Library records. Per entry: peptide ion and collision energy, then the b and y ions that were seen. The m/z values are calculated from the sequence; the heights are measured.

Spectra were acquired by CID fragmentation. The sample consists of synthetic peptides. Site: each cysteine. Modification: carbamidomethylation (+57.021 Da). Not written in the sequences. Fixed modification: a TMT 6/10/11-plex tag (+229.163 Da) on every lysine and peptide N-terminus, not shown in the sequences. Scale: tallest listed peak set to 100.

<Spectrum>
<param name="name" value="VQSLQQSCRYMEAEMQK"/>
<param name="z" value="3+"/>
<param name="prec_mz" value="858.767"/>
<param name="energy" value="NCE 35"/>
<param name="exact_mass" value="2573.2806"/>
<mz>318.191 329.239 376.276 418.231 457.297 482.752 504.334 544.329 548.272 629.804 635.375 657.413 658.851 707.855 740.382 764.417 785.472 787.870 805.903 831.386 835.455 870.424 895.415 905.943 913.530 959.445 964.497 970.464 1000.562 1015.987 1035.984 1059.503 1095.538 1100.013 1123.532 1160.593 1258.601 1316.694 1739.841</mz>
<i>2 21 48 2 18 2 20 25 5 10 61 26 36 10 16 30 43 16 39 46 92 48 13 18 26 30 28 100 15 26 16 54 18 23 93 8 21 2 3</i>
<ann>"y3(2+)" "b1" "y1" "y5(2+)" "b2" "y6(2+)" "y2" "b3" "y7(2+)" "y8(2+)" "y3" "b4" "b9(2+)" "y9(2+)" "b10(2+)" "y4" "b5" "y10(2+)" "b11(2+)" "y11(2+)" "y5" "b12(2+)" "y12(2+)" "b13(2+)" "b6" "y13(2+)" "y6" "b14(2+)" "b7" "y14(2+)" "b15(2+)" "y15(2+)" "y7" "b16(2+)" "y16(2+)" "b8" "y8" "b9" "b12"</ann>
</Spectrum>

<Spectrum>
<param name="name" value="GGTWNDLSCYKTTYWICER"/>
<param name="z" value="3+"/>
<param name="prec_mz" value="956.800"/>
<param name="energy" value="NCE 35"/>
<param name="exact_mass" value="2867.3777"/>
<mz>344.213 445.261 464.192 577.276 631.340 743.390 745.383 763.356 824.921 860.410 870.943 904.937 921.466 926.419 948.453 971.990 973.494 1004.995 1027.467 1053.522 1060.526 1062.508 1119.530 1128.514 1146.562 1203.104 1212.569 1220.557 1263.093 1283.119 1291.604 1347.640 1383.620 1485.772 1648.835 1808.866</mz>
<i>2 6 4 4 4 6 8 15 8 73 33 21 17 42 4 12 8 100 13 23 6 10 8 15 19 10 10 6 6 4 6 33 2 4 2 2</i>
<ann>"b2" "b3" "y3" "y4" "b4" "y9(2+)" "b5" "y5" "y10(2+)" "b6" "b11(2+)" "y11(2+)" "b12(2+)" "y6" "y12(2+)" "b13(2+)" "b7" "y13(2+)" "y7" "b14(2+)" "b8" "y14(2+)" "y15(2+)" "y8" "b15(2+)" "b16(2+)" "y16(2+)" "b9" "y17(2+)" "b17(2+)" "y18(2+)" "b18(2+)" "b10" "y9" "y10" "y11"</ann>
</Spectrum>

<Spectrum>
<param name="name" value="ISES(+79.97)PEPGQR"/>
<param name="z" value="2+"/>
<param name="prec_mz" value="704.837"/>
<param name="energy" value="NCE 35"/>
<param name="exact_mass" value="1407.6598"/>
<mz>342.177 343.254 430.286 457.252 533.714 559.329 586.294 683.347 726.327 850.345 952.423 1066.420 1106.497 1234.555</mz>
<i>1 7 4 91 1 13 2 100 4 5 50 3 1 3</i>
<ann>"y6(2+)" "b1" "b2" "y4" "y9(2+)" "b3" "y5" "y6" "b4" "y7" "b6" "y9" "b8" "b9"</ann>
</Spectrum>

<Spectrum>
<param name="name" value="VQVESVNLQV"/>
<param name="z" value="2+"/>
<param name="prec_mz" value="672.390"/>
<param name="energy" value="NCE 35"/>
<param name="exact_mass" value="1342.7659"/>
<mz>246.145 329.239 359.229 457.297 473.272 556.366 572.340 659.372 685.408 772.440 788.415 871.509 887.483 985.552 1015.542 1098.636</mz>
<i>10 3 4 4 11 100 3 6 12 7 3 40 6 22 3 44</i>
<ann>"y2" "b1" "y3" "b2" "y4" "b3" "y5" "y6" "b4" "b5" "y7" "b6" "y8" "b7" "y9" "b8"</ann>
</Spectrum>